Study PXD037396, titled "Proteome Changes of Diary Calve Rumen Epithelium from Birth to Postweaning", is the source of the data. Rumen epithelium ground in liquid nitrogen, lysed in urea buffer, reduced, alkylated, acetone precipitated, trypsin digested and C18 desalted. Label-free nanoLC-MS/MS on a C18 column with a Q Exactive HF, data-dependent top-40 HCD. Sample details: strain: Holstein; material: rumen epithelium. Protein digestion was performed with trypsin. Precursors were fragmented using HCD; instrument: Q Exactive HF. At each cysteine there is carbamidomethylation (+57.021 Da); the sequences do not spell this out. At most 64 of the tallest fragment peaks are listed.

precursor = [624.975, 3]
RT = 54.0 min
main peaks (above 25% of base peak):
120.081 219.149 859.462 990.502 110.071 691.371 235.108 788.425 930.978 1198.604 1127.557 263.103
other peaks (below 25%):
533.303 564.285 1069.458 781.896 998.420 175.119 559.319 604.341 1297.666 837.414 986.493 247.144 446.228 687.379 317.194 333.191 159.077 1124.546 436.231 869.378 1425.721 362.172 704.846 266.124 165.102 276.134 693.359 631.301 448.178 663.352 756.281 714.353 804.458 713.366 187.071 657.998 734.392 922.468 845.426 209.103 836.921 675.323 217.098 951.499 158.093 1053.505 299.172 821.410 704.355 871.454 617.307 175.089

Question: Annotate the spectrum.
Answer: 175.119 y1 +R; 333.191 y3 +GT; 533.303 y5 +SL; 604.341 y6 +A; 691.371 y7 +S; 804.458 y8 +L; 559.319 y11++ +LEA; 663.352 y13++ +HA; 187.071 b2 +DA; 869.378 b8; 998.420 b9 +E; 1069.458 b10 +A; 158.093 y1-NH3; 159.077 a2; 110.071 imm H

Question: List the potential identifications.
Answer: DAMTEHALEALSASLGTR
Estimated confidence: confident, 99%
Also possible: none in contention